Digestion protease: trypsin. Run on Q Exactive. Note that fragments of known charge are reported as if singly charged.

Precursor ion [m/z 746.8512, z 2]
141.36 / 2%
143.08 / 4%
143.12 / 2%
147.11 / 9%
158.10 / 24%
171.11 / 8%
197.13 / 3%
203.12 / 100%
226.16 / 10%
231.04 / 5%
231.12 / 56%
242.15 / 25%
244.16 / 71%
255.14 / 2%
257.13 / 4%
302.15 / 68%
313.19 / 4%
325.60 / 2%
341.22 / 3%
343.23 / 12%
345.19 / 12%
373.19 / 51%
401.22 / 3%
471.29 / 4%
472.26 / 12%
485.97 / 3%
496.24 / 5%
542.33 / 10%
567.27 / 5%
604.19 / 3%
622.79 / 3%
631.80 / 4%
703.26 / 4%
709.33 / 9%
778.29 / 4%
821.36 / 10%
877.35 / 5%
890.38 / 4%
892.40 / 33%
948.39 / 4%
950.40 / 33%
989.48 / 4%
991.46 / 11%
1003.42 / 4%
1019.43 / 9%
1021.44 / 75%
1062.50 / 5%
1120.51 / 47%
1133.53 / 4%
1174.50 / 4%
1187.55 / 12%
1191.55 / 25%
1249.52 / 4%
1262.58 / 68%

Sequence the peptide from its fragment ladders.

The precursor has m/z 746.8512 and charge 2+, which gives a neutral mass of 1491.688 Da.

y series, C-terminal end first, starting from the mass of water plus a proton (19.018):
y1 147.11: +128.09 = K
y2 244.16: +97.05 = P
y3 343.23: +99.07 = V
y4 471.29: +128.06 = Q
y5 542.33: +71.04 = A
y6 950.40: +408.07 = C(+305.07)
y7 1021.44: +71.04 = A
y8 1120.51: +99.07 = V
y9 1191.55: +71.04 = A
y10 1262.58: +71.03 = A
What is left from the last y ion to MH+: 230.12 = tentatively M + V, order unknown

The b ions, taken from the N-terminus, build up from a proton (1.007):
b2 231.12: +230.11 = tentatively M + V, order unknown
b3 302.15: +71.03 = A
b4 373.19: +71.04 = A
b5 472.26: +99.07 = V
b(n) 1249.52: +777.26 = a gap that this step does not resolve
From the last b ion to the whole peptide (MH+ - H2O): 225.16 = tentatively K + P, order unknown

Together the steps give [230.11 Da]AAVAC(gsh)AQVPK, with each open stretch written as its mass.

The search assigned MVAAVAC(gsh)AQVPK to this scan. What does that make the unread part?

MV weighs 230.109, for the gap of 230.11.
Peptide mass: 1491.688 Da (calculated).

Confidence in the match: strong
Peak assignments:
internal AA	143.08
internal VA-CO	143.12
y1	147.11
internal VA	171.11
internal VP	197.13
a2	203.12
y2-H2O	226.16
b2	231.12
internal VAA	242.15
y2	244.16
b3	302.15
internal AAVA	313.19
internal VAAV	341.22
y3	343.23
a4	345.19
b4	373.19
y4	471.29
b5	472.26
y5	542.33
y10 2+	631.80
y6	950.40
y7	1021.44
y8	1120.51
y9	1191.55
b10	1249.52
y10	1262.58